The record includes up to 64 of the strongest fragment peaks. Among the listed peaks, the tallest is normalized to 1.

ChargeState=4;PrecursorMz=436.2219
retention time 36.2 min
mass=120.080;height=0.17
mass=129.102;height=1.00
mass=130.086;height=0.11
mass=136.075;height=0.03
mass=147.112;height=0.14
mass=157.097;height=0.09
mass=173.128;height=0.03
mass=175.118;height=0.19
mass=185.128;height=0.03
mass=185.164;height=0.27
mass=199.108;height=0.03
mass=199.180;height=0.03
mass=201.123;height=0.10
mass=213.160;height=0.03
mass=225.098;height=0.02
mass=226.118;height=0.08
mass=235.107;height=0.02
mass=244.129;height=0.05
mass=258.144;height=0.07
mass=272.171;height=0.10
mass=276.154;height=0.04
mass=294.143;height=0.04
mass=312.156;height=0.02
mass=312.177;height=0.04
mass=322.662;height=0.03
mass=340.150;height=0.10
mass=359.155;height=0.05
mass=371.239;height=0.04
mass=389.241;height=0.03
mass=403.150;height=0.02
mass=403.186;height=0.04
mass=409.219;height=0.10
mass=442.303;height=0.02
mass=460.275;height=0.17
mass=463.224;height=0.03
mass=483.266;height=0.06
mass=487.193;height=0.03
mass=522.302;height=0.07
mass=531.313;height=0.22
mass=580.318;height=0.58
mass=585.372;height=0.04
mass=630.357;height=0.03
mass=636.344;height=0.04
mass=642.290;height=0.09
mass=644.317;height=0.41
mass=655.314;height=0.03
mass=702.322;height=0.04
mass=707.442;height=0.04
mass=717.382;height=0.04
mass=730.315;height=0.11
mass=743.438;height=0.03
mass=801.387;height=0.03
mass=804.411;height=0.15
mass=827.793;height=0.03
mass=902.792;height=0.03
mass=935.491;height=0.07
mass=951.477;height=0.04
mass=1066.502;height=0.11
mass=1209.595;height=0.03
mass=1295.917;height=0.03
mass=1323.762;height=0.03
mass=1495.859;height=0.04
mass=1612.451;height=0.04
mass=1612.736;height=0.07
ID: GVIVDKDFSHPQM(+15.99)PR
Match confidence: fairly confident
Modified residues: oxidation on M13
Elemental formula: C76H120N22O23S
Error: -1.9 ppm
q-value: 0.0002
Protein: T-complex protein 1 subunit epsilon (G4VF75)
Precursor neutral mass: 1740.858 Da
Labelled peaks: {"Imm-F": 120.08, "a2": 129.10, "b2": 157.10, "y1": 175.12, "y2": 272.17, "y5(2+)": 322.66, "int. DKD": 359.16, "y4-CH4SO": 483.27, "int. DFSH": 487.19, "y5-CH4SO": 580.32, "y5": 644.32, "y6-CH4SO": 717.38, "y7-CH4SO": 804.41, "y8-CH4SO": 951.48, "y9-CH4SO": 1066.50}

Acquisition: Sample organism: Schistosoma mansoni. Sample conditions: material: esophageal fragment of adult worm; time: adult, 45 days after mouse infection. Digestion enzyme: trypsin. Measured on Q Exactive HF.